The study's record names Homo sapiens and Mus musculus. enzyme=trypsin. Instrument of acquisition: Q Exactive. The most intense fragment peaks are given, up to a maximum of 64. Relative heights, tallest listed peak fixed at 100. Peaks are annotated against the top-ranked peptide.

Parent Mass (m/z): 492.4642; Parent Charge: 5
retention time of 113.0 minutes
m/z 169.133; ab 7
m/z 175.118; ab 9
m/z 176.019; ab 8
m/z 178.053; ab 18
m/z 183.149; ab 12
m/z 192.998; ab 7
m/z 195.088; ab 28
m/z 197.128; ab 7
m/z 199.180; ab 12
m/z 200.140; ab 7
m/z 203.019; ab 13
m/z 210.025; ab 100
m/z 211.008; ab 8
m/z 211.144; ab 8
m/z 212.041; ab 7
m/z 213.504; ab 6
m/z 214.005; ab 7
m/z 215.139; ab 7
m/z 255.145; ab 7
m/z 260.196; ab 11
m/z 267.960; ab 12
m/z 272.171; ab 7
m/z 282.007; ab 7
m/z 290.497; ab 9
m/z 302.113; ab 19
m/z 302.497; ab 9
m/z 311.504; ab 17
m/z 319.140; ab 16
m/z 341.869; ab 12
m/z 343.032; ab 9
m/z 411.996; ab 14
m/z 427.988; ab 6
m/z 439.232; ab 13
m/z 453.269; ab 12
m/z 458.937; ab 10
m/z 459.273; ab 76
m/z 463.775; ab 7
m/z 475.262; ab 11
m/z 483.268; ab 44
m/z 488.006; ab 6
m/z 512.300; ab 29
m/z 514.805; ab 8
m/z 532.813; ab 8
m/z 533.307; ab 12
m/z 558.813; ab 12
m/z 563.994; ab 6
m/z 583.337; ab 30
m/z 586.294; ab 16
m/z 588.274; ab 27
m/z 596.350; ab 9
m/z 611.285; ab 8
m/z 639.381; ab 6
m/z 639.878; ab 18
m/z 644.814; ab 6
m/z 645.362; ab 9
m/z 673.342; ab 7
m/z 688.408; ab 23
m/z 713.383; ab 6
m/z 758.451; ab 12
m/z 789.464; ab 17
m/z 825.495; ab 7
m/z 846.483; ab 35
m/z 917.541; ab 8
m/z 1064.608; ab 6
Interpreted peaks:
483.268  y4
512.300  y9++
588.274  b10++
341.869  y9+++
596.350  y5
175.118  y1
825.495  y7
463.775  y8++
255.145  y2-NH3
272.171  y2
644.814  b11++
Possible sequences:
  KDEKTDTLEDLFPTTKIPNPR, 90%
Mods: none | Molecular formula: C108H176N28O37 | Precursor mass error: +3.9 ppm | Bonds covered: 9 of 20 | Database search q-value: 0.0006 | Protein match: X-ray repair cross-complementing protein 5 (XRCC5, P13010) | Position in protein: 466-486 | Protein's organism: Homo sapiens